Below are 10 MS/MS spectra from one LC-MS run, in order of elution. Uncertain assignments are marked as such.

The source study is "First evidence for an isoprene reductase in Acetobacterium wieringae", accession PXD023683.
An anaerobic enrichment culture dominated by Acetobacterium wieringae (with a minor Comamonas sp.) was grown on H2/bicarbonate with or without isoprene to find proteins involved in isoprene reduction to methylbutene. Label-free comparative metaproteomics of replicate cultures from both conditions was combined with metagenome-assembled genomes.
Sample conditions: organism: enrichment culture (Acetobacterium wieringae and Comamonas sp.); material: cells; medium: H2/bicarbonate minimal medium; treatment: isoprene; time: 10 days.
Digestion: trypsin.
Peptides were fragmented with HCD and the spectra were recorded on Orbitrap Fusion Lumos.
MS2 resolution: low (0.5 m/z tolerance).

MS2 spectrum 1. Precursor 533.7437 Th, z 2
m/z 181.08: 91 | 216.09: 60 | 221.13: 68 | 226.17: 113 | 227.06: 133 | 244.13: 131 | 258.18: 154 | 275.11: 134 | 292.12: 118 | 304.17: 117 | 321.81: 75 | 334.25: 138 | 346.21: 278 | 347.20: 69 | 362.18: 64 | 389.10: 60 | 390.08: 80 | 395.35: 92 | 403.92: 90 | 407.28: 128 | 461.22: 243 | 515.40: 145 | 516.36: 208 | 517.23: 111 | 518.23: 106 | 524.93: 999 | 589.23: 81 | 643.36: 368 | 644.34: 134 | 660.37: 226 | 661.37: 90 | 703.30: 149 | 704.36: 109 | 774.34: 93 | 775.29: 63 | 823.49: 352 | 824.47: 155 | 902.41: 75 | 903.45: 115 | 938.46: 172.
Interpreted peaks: 275.11 -> y2, 346.21 -> y3, 461.22 -> y4, 660.37 -> y6, 823.49 -> y7, 938.46 -> y8, 244.13 -> b2, 407.28 -> b3, 258.18 -> y2-NH3, 643.36 -> y6-NH3, 321.81 -> y6-H2O^2+, 226.17 -> b2-H2O, 227.06 -> b2-NH3, 389.10 -> b3-H2O, 390.08 -> b3-NH3, 589.23 -> b5-NH3, 703.30 -> b6-H2O, 774.34 -> b7-H2O, 902.41 -> b8-H2O, 903.45 -> b8-NH3, 216.09 -> a2, 524.93 -> precursor-H2O^2+, 644.34 -> y6-NH3 13C, 661.37 -> y6 13C, 824.47 -> y7 13C
Peptide call: QDYQADAQK
Match confidence: 95%
Chemical formula: C44H67N13O18

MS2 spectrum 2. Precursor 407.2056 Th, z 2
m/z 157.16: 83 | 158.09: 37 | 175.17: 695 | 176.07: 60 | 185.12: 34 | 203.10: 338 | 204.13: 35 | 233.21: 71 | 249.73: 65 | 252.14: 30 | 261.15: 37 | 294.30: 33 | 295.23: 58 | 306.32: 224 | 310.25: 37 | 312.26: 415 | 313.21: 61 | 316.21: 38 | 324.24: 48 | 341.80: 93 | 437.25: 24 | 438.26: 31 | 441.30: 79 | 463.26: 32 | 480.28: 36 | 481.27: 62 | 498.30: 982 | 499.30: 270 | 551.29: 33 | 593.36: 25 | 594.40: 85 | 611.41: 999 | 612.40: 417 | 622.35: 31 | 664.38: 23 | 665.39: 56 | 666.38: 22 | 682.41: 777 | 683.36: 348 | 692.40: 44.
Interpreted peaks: 312.26 -> y2, 441.30 -> y3, 498.30 -> y4, 249.73 -> y4^2+, 611.41 -> y5, 306.32 -> y5^2+, 682.41 -> y6, 341.80 -> y6^2+, 203.10 -> b2, 316.21 -> b3, 157.16 -> y1-H2O, 294.30 -> y2-H2O, 295.23 -> y2-NH3, 480.28 -> y4-H2O, 481.27 -> y4-NH3, 593.36 -> y5-H2O, 594.40 -> y5-NH3, 664.38 -> y6-H2O, 665.39 -> y6-NH3, 185.12 -> b2-H2O, 175.17 -> y1 or a2, 499.30 -> y4 13C, 612.40 -> y5 13C, 666.38 -> y6-NH3 13C, 683.36 -> y6 13C
Peptide call: MALGEHR
Match confidence: 98%
Chemical formula: C33H56N12O10S

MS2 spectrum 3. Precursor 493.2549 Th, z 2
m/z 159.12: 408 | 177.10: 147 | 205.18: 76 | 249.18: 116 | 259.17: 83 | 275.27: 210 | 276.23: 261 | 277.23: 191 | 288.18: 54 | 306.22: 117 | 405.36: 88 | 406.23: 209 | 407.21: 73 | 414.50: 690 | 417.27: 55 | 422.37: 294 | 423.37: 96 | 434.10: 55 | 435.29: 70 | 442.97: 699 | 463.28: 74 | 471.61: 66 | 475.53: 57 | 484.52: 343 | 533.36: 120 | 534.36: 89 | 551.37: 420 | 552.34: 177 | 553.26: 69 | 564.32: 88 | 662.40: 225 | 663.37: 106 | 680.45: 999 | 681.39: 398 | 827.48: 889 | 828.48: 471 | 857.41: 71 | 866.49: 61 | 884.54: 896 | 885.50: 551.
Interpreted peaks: 275.27 -> y2, 422.37 -> y3, 551.37 -> y4, 276.23 -> y4^2+, 680.45 -> y5, 827.48 -> y6, 414.50 -> y6^2+, 884.54 -> y7, 442.97 -> y7^2+, 159.12 -> b2, 306.22 -> b3, 435.29 -> b4, 564.32 -> b5, 533.36 -> y4-H2O, 662.40 -> y5-H2O, 866.49 -> y7-H2O, 288.18 -> b3-H2O, 417.27 -> b4-H2O, 405.36 -> y3-NH3 or y6-H2O^2+, 484.52 -> precursor-H2O^2+, 423.37 -> y3 13C, 552.34 -> y4 13C, 681.39 -> y5 13C, 828.48 -> y6 13C, 885.50 -> y7 13C
Peptide call: TGFEEFKK
Match confidence: 90%
Chemical formula: C46H68N10O14

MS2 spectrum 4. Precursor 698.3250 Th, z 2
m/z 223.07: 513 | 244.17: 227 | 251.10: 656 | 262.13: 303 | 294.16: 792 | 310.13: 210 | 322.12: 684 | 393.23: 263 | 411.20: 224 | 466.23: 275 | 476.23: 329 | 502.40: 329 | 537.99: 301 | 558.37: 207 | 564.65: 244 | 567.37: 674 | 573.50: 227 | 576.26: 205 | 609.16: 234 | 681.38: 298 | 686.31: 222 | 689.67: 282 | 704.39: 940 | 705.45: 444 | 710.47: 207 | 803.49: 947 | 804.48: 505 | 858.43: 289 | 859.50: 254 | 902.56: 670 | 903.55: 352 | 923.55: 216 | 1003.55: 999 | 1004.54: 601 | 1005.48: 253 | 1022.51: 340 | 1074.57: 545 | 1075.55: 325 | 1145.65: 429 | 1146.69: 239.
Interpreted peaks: nothing assigned
Peptide call: unknown

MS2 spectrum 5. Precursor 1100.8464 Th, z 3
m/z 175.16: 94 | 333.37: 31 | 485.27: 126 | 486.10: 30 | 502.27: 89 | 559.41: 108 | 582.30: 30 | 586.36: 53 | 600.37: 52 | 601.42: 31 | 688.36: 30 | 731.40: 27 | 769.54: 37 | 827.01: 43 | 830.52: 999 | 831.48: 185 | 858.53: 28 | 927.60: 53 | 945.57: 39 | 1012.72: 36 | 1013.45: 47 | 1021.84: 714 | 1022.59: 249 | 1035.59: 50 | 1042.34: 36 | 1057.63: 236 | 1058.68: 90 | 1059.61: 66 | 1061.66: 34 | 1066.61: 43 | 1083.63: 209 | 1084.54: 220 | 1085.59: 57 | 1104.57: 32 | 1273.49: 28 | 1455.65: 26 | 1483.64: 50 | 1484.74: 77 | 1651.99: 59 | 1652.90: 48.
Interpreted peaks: nothing assigned
Peptide call: not identified

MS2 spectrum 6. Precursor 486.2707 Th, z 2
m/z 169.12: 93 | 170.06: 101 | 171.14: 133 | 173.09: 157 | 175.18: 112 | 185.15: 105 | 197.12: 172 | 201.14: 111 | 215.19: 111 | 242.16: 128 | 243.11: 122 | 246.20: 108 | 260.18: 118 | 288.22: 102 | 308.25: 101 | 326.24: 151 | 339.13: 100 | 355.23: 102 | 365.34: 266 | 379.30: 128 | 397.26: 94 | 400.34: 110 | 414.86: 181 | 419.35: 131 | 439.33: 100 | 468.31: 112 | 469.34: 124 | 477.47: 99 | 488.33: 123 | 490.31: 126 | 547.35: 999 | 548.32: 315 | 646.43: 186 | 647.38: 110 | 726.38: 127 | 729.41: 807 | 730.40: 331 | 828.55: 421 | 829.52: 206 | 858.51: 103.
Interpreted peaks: nothing assigned
Peptide call: not identified

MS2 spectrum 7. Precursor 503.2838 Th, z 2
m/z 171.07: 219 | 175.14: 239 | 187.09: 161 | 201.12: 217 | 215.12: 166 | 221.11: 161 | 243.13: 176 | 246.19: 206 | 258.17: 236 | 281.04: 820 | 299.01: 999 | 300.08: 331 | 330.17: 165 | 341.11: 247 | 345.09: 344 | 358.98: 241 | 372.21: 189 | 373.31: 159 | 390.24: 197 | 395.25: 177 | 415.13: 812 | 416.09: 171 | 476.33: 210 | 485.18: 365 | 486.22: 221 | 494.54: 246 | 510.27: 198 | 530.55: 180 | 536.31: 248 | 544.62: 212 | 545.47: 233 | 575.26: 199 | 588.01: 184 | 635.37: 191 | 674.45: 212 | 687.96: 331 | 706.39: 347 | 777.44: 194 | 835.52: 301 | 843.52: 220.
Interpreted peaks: nothing assigned
Peptide call: unidentified

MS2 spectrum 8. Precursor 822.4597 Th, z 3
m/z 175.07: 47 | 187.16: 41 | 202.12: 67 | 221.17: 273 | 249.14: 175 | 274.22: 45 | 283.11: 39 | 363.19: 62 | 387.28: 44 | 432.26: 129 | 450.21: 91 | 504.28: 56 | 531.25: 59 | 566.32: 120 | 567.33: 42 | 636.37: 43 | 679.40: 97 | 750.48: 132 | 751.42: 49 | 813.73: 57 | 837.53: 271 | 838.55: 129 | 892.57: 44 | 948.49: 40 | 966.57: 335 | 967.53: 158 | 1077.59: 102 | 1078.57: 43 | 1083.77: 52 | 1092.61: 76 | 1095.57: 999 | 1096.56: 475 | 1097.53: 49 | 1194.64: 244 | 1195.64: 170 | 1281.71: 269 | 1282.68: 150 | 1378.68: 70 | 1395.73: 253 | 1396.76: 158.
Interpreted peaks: nothing assigned
Peptide call: no confident match

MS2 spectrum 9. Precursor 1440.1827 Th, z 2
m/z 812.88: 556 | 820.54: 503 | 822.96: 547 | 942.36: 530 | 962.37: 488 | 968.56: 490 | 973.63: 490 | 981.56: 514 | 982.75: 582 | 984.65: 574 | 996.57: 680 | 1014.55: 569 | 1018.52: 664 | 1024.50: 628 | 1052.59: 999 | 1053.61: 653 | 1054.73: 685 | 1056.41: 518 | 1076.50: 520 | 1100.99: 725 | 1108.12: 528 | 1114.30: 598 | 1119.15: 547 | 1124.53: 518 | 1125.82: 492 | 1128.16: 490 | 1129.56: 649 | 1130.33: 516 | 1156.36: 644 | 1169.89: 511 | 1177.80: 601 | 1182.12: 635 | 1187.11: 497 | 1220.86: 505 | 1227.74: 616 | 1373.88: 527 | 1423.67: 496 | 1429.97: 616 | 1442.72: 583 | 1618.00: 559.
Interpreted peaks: nothing assigned
Peptide call: no reliable match

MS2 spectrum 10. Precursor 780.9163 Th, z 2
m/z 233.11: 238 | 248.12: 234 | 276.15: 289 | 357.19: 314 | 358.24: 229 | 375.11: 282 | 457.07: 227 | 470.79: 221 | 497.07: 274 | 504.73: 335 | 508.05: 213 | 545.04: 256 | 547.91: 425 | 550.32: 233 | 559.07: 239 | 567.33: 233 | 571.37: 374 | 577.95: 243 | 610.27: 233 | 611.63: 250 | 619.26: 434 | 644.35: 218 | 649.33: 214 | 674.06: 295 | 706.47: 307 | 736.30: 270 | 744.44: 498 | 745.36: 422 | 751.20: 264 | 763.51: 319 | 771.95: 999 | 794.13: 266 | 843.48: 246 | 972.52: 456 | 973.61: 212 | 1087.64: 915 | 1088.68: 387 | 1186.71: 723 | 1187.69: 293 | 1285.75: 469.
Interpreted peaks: 744.44 -> y6, 843.48 -> y7, 972.52 -> y8, 1087.64 -> y9, 1186.71 -> y10, 1285.75 -> y11, 276.15 -> b2, 375.11 -> b3, 357.19 -> b3-H2O, 571.37 -> b5-H2O, 248.12 -> a2, 771.95 -> precursor-H2O^2+, 973.61 -> y8 13C, 1088.68 -> y9 13C, 1187.69 -> y10 13C
Peptide call: QFVVDEVLDDLIR
Match confidence: 95%
Chemical formula: C70H113N17O23